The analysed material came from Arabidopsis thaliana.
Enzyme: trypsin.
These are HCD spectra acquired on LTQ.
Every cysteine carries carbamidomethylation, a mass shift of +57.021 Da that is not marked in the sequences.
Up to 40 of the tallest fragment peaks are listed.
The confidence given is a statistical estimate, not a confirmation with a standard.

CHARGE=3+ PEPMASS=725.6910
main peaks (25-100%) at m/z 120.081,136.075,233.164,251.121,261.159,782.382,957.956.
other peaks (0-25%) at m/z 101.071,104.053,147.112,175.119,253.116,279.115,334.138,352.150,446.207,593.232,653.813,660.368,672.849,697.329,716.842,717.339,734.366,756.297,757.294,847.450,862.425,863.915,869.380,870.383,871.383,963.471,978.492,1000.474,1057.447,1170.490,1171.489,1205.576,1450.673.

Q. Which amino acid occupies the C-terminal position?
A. R, arginine.

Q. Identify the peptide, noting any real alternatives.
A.
  FISTYLGSTGNATSDKEVER, 99%

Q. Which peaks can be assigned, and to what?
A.
imm F: 120.08
imm Y: 136.08
y1+: 175.12
a2+: 233.16
b2+: 261.16
int(STY-H2O): 334.14
int(STY): 352.15
y12++: 653.81
y5+: 660.37
y13++: 697.33
y14-H2O++: 716.84
y14-H2O++ iso1: 717.34
y15++: 782.38
y7+: 862.43
y16++: 863.92
y18++: 957.96
y8+: 963.47
y11+: 1205.58
y14+: 1450.67

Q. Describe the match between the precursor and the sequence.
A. Error +0.9 ppm vs. calculated m/z 725.6903.